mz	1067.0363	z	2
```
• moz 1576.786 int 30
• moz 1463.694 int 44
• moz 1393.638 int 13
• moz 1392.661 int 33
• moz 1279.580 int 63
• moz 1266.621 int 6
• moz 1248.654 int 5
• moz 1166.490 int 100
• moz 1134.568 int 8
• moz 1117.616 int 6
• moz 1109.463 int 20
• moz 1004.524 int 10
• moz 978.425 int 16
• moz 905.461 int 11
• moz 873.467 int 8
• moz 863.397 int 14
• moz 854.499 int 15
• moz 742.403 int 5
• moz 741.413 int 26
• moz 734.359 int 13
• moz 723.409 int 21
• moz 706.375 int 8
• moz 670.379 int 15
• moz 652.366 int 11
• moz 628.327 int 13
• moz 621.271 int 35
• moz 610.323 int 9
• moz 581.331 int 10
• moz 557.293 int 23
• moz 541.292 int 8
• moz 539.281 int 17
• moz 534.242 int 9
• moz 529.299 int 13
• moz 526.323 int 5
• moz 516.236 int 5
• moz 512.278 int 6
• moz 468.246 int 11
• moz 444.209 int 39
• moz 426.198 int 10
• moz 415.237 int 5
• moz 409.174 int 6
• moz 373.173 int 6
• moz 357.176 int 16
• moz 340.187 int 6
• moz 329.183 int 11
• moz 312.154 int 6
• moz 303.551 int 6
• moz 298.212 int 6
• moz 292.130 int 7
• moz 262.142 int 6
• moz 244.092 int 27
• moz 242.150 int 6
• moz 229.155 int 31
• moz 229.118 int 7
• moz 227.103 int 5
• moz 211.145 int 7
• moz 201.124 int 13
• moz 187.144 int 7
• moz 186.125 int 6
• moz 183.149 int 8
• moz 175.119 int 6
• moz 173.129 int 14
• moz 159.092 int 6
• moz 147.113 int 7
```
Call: SLQDIIAILGMDELSE[Methyl]EDK (80%); alternatively SLQDIIAILGMDELSEE[Methyl]DK (5%)
The peaks do not settle the modification site.
Peak labels, taking the likeliest candidate: 1166.490 = y10, 1279.580 = y11, 1463.694 = y13, 444.209 = b4, 621.271 = y5, 1392.661 = y12, 1576.786 = y14, 244.092 = internal-QD, 741.413 = b7, 557.293 = b5, 723.409 = b7-H2O, 1109.463 = y9, 539.281 = b5-H2O, 357.176 = internal-LQD, 978.425 = y8, 854.499 = b8, 670.379 = b6, 173.129 = a2, 863.397 = y7, 529.299 = a5, 734.359 = y6, 201.124 = b2, 329.183 = b3, 652.366 = b6-H2O, 426.198 = b4-H2O, 534.242 = y4, 229.118 = internal-DI, 147.113 = y1, 242.150 = internal-LQ, 373.173 = y3-H2O, 298.212 = internal-IIA, 312.154 = b3-NH3, 262.142 = y2, 516.236 = y4-H2O, 415.237 = internal-ILGM

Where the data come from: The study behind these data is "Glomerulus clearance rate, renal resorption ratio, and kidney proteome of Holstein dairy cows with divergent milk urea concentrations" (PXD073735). Sampled organism(s): Bos taurus. Sample conditions: strain: German Holstein; material: kidney cortex and medulla; medium: total mixed ration, 15% crude protein. Proteolytic enzyme: trypsin. Instrument of acquisition: Q Exactive HF.